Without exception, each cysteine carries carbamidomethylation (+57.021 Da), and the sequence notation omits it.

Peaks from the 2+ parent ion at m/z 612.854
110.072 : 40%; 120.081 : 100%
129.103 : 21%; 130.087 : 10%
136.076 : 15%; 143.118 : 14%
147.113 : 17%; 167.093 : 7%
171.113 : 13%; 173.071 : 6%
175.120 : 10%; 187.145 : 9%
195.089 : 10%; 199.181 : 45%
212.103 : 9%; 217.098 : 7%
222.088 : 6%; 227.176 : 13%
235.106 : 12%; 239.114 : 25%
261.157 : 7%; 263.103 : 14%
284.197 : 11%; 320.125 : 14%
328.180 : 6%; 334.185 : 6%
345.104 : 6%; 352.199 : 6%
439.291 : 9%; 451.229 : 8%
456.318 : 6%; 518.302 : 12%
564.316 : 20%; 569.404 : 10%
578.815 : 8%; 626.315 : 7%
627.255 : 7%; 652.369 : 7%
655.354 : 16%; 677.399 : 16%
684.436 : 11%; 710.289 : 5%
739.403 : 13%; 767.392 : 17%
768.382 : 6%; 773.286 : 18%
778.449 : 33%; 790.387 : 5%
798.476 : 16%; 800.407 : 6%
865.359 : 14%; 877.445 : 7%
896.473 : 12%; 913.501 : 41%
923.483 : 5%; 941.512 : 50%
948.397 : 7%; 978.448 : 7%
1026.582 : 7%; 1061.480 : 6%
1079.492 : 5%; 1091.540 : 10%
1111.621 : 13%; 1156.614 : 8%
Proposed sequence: LGIYTILFER
Certainty: near certain
PTMs: none | Chemical formula: C59H93N13O15 | Calculated mass: 1223.6914 Da | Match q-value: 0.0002 | Precursor neutral mass: 1223.693 Da | Residues the ladder does not order: F8-E9
Fragment matches:
120.081 imm(F)
136.076 imm(Y)
143.118 a2
171.113 b2
175.120 y1
284.197 b3
451.229 y3
564.316 y4
677.399 y5
778.449 y6
941.512 y7
1111.621 y9

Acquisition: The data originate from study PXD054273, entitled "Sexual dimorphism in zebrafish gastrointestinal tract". Sample source (organism): Danio rerio. The sample: material: gastrointestinal tract. Digestion enzyme: trypsin. Mass spectrometer Q Exactive HF, fragmentation HCD.